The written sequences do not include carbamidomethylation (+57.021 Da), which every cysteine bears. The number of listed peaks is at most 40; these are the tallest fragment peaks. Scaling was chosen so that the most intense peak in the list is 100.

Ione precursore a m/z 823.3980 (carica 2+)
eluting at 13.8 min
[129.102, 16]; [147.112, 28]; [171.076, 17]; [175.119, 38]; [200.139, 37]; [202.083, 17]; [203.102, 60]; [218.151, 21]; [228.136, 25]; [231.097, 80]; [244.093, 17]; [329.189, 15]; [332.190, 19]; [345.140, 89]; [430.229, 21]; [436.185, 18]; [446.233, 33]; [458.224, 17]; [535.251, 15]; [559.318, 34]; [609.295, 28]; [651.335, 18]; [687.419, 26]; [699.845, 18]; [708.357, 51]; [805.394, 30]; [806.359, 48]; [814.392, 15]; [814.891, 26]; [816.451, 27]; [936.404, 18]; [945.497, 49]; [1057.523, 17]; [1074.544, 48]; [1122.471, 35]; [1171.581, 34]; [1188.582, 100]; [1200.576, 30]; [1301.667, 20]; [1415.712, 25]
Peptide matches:
1) TENLNEEEKLNNAK (prob. 0.90)
Mods: none
Calculated monoisotopic mass: 1644.7955 Da
Precursor error: -8.5 ppm
Matched intensity: 76%
Backbone bonds with an ion: 12 of 13
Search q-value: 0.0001
Species: Bos taurus
Precursor neutral mass: 1644.781 Da
Peak labels:
129.10 → y1-H2O+
147.11 → y1+
200.14 → y2-H2O+
203.10 → a2+
218.15 → y2+
228.14 → internal NL
231.10 → b2+
244.09 → internal EN
332.19 → y3+
345.14 → b3+
430.23 → a4+
446.23 → y4+
458.22 → b4+
559.32 → y5+
651.34 → y11++
687.42 → y6+
699.85 → y12-NH3++
708.36 → y12++
814.39 → precursor-H2O++
814.89 → precursor-NH3++
816.45 → y7+
945.50 → y8+
1057.52 → y9-NH3+
1074.54 → y9+
1188.58 → y10+
1200.58 → b10+
1301.67 → y11+
1415.71 → y12+

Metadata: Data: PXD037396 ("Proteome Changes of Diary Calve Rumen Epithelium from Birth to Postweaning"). Organism of origin: Bos taurus. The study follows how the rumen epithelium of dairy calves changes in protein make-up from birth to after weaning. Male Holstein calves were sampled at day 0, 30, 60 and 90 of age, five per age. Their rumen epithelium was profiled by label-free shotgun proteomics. Recorded for this sample: strain: Holstein; material: rumen epithelium. Enzyme: trypsin. Setup: Q Exactive HF, HCD.